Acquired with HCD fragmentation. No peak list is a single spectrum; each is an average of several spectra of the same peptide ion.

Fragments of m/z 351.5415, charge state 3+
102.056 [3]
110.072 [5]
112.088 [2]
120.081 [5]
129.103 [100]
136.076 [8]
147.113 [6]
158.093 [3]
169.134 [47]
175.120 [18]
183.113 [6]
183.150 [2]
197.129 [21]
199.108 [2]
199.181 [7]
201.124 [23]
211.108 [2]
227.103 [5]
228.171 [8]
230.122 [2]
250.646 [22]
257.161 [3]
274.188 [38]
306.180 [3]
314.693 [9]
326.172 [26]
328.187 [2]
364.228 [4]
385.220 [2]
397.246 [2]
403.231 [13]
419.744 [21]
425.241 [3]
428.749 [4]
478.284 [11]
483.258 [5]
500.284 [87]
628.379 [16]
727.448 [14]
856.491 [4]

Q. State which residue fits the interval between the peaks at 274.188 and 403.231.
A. The gap comes to 129.043. The residue that fits is glutamate (E), residue mass 129.043.

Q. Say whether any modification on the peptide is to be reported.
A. No, none.

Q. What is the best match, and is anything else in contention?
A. PVEVKPEVR
Estimated confidence: very high

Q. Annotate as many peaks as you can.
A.
102.056  immonium E
112.088  immonium R-NH3
158.093  y1-NH3
169.134  a2
175.120  y1
197.129  b2
199.108  PE-CO internal
227.103  PE internal
228.171  VK internal
250.646  y4²⁺
257.161  y2-NH3
274.188  y2
306.180  y5-NH3²⁺
314.693  y5²⁺
326.172  b3
328.187  VEV internal
364.228  y6²⁺
385.220  y3-H2O
397.246  a4
403.231  y3
419.744  y7-H2O²⁺
425.241  b4
428.749  y7²⁺
478.284  y8²⁺
483.258  y4-NH3
500.284  y4
628.379  y5
727.448  y6
856.491  y7